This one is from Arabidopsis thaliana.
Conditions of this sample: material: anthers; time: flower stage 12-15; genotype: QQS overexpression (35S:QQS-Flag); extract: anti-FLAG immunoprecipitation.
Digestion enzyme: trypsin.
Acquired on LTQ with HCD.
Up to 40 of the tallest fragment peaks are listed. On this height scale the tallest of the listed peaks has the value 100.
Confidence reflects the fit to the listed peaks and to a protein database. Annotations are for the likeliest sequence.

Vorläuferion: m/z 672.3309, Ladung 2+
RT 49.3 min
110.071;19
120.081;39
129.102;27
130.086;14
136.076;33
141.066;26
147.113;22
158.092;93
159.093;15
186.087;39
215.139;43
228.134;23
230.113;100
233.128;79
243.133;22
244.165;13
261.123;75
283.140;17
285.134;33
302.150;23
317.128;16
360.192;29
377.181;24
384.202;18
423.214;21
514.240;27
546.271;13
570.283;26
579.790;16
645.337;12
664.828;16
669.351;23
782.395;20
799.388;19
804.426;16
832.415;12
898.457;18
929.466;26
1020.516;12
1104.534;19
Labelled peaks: {"230.11": "y2", "377.18": "y3", "514.24": "y4", "799.39": "y6", "898.46": "y7", "579.79": "y9^2", "186.09": "b2", "283.14": "b3", "158.09": "a2", "233.13": "int. PY-28", "261.12": "int. PY", "285.13": "int. HF", "360.19": "int. PYV", "384.20": "int. VHF", "423.21": "int. WVH", "546.27": "int. PYVW", "570.28": "int. WVHF", "645.34": "int. PYVWV", "782.40": "int. PYVWVH", "110.07": "Imm-H", "120.08": "Imm-F", "136.08": "Imm-Y", "159.09": "Imm-W"}
Possible peptides:
1. NAPYVWVHFPN, 0.99
Mods: none
Theoretical neutral mass: 1342.6459 Da
Precursor error: +1.0 ppm
Matched intensity: 69%
Bonds covered: 7 of 10
Source protein: LL-diaminopimelate aminotransferase, chloroplastic (DAP, Q93ZN9)
Location: 396-406
Protein's organism: Arabidopsis thaliana
Peptide ends: one end was not made by the enzyme
Order not shown by the fragments: N1-A2, W6-V7, P10-N11